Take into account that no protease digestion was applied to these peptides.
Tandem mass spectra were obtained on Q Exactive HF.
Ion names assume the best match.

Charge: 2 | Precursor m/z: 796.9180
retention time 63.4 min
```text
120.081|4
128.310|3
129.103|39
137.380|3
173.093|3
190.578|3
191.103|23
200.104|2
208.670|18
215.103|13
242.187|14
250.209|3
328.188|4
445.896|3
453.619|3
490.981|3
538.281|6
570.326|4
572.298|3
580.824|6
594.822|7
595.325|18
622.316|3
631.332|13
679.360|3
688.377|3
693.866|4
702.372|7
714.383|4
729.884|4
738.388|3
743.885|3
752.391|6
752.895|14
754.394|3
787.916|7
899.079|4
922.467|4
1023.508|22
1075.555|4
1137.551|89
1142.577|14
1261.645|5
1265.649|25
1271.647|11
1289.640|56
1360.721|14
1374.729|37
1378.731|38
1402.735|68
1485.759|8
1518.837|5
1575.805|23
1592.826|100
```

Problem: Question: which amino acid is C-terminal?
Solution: A = alanine.

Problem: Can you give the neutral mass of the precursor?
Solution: 1591.821 Da, which is the difference m/z − 1.00728 multiplied by 2.

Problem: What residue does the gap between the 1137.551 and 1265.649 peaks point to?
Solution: Gap 128.098: lysine (K), residue mass 128.095.

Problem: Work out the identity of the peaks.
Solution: 120.081 imm F, 173.093 y2-H2O+, 191.103 y2+, 215.103 b2+, 242.187 int LK, 328.188 b3+, 570.326 b5+, 738.388 y13-H2O++, 743.885 b13-NH3++, 752.391 b13++, 787.916 precursor-H2O++, 922.467 y8+, 1023.508 y9+, 1137.551 y10+, 1142.577 b10+, 1265.649 y11+, 1271.647 b11-H2O+, 1289.640 b11+, 1360.721 y12-H2O+, 1374.729 a12+, 1378.731 y12+, 1402.735 b12+, 1485.759 b13-H2O+, 1592.826 precursor+

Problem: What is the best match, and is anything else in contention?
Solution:
1. VDLKNTGREEFLTA (prob. 99%)

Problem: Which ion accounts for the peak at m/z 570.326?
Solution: At m/z 570.326: b5+, corresponding to the first 5 residues (VDLKN), charge 1+.

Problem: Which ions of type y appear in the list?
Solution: y2, y8, y9, y10, y11 and y12.